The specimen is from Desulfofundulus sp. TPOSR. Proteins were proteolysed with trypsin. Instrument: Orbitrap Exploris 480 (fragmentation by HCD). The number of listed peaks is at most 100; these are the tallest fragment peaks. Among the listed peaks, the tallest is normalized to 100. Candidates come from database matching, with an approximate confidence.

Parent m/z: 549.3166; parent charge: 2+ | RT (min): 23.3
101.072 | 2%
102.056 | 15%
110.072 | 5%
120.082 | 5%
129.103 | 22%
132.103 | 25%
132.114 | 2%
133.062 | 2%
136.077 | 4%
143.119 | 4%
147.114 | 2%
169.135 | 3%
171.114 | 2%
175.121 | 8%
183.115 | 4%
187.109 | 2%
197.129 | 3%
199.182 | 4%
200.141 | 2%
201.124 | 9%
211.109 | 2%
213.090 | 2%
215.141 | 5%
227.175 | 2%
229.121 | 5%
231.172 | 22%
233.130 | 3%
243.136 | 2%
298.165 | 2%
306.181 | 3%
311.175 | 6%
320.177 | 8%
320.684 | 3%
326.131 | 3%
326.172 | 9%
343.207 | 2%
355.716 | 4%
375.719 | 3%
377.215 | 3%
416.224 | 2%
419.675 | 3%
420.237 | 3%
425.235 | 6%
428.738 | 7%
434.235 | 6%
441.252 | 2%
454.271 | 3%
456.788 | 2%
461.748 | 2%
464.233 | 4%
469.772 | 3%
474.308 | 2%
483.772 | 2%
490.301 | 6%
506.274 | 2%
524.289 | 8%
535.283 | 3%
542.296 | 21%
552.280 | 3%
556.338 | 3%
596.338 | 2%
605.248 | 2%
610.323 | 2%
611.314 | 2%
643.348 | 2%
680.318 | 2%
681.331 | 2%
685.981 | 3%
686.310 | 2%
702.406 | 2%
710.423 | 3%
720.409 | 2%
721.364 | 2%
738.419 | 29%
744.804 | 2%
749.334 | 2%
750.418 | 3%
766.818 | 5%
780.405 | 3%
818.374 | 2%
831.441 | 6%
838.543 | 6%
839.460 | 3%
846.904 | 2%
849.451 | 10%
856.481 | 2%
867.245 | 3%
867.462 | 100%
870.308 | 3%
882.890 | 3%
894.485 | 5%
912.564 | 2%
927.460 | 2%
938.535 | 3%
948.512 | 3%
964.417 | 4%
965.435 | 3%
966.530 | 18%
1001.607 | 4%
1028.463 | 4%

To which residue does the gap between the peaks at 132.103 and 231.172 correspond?
A difference of 99.069 is observed; it matches valine (V), residue mass 99.068.

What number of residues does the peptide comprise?
Number of residues: 11.

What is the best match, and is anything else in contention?
KAGPSTPVEVL (confident, 99%)

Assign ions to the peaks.
imm. E (102.056), y1 (132.103), int PV-CO (169.135), b2-NH3 (183.115), int PV (197.129), b2 (200.141), int VE-CO (201.124), int VE-H2O (211.109), int VE (229.121), y2 (231.172), b7-H2O²⁺ (311.175), b7²⁺ (320.177), int PVE (326.172), b9²⁺ (434.235), b5 (441.252), b10²⁺ (483.772), b6-H2O (524.289), b6 (542.296), y5 (556.338), a8 (710.423), b8-H2O (720.409), b8 (738.419), b9-H2O (849.451), b9 (867.462), a10 (938.535), b10-H2O (948.512), b10 (966.530)

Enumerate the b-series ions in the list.
b2, b5, b6, b7, b8, b9 and b10.

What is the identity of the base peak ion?
The peak at m/z 867.462 is the ion b9, which here means the first 9 residues (KAGPSTPVE), charge 1+.